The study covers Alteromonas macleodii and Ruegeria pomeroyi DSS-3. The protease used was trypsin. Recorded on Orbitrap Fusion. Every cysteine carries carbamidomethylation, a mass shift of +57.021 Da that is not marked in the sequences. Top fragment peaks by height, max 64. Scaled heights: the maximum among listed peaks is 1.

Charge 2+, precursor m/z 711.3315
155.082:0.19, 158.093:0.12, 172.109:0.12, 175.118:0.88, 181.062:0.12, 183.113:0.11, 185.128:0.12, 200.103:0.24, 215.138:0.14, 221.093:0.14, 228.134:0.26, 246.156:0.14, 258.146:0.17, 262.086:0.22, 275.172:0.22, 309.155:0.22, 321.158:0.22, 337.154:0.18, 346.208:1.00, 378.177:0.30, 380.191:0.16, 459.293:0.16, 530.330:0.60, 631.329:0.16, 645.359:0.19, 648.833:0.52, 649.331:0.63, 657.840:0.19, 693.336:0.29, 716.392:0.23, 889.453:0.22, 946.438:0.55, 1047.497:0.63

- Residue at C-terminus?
  Lysine, i.e. K.

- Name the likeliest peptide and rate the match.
  INM[Oxidation]TDDADAIAQK - 99%

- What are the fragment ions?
  172.109 [internal-AQ-CO], 185.128 [internal-AI], 200.103 [internal-AQ], 228.134 [b2], 258.146 [y2-NH3], 262.086 [internal-NM[Oxidation]], 275.172 [y2], 346.208 [y3], 459.293 [y4], 530.330 [y5], 645.359 [y6], 716.392 [y7], 1047.497 [y10]

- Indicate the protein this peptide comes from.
  Tryptophan--tRNA ligase (trpS, Q5LWF0, Ruegeria pomeroyi), residues 213 to 225.

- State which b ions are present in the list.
  b2.

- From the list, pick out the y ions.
  y2, y3, y4, y5, y6, y7 and y10.